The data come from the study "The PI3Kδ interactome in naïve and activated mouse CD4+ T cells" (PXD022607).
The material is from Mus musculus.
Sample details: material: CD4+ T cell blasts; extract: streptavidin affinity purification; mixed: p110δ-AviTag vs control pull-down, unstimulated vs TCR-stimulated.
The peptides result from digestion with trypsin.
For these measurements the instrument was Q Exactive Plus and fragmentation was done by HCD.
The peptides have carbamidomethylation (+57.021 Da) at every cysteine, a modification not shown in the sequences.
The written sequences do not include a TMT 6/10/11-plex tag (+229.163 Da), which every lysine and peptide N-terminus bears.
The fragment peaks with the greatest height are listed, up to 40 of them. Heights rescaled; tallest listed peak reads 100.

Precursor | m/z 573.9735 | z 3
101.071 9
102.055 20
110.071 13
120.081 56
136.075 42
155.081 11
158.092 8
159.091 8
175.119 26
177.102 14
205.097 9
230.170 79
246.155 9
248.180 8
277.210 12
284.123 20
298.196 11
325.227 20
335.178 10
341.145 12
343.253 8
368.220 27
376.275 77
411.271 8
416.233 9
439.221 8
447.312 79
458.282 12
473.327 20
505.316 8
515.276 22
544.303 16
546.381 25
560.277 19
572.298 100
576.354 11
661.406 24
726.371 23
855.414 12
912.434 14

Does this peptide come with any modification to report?
No, there is none to report.

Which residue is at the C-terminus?
Lysine, K.

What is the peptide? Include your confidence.
GGGGGGPGEGFDVAK (confidence 0.99)

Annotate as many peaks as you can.
y1 376.275
y2 447.312
y3 546.381
y4 661.406
b5 515.276
b6 572.298
b8 726.371
b9 855.414
b10 912.434
a6 544.303
int(GP) 155.081
int(GF-CO) 177.102
int(GF) 205.097
int(PGE) 284.123
int(GPGE) 341.145
imm(E) 102.055
imm(F) 120.081
tag ion 230.170

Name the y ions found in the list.
y1, y2, y3 and y4.

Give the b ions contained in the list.
b5, b6, b8, b9 and b10.